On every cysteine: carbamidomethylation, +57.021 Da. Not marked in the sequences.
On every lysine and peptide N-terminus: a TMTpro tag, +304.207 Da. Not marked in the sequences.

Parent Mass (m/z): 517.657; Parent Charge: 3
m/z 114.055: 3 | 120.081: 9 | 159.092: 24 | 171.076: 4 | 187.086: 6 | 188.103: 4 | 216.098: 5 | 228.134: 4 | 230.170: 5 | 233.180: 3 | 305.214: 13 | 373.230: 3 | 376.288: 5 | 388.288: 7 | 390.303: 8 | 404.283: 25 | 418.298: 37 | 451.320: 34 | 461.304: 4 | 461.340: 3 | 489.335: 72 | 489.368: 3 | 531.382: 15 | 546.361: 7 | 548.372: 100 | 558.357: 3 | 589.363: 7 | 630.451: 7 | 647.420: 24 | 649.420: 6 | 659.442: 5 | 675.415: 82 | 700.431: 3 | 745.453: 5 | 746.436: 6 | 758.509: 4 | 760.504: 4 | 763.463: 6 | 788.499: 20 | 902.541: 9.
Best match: LAWINTPK
P(correct): 0.99
PTMs: only the fixed ones; Elemental formula: C61[13C]14H121N13[15N]4O17; Theoretical neutral mass: 1549.9477 Da; Explained intensity: 79%; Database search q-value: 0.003; Termini: one end was not made by the enzyme
Peak annotations: y1 at 451.320; y2 at 548.372; y3 at 649.420; y4 at 763.463; b1 at 418.298; b2 at 489.335; b3 at 675.415; b4 at 788.499; b5 at 902.541; y4-H2O at 745.453; y4-NH3 at 746.436; y4-H2O++ at 373.230; a1 at 390.303; a2 at 461.340; a3 at 647.420; a4 at 760.504; internal NT-CO at 188.103; internal NT at 216.098; internal IN at 228.134; Imm-W at 159.092; tag ion at 305.214

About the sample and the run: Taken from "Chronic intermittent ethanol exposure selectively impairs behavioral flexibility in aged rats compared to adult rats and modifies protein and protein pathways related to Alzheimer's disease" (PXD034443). Species: Rattus norvegicus. Sample details: material: hippocampus; time: young adult (8 weeks old at start); tmt mix: ethanol gavage and water gavage rats; fraction: 23. Peptides were produced with trypsin as the protease. Acquired on Q Exactive HF.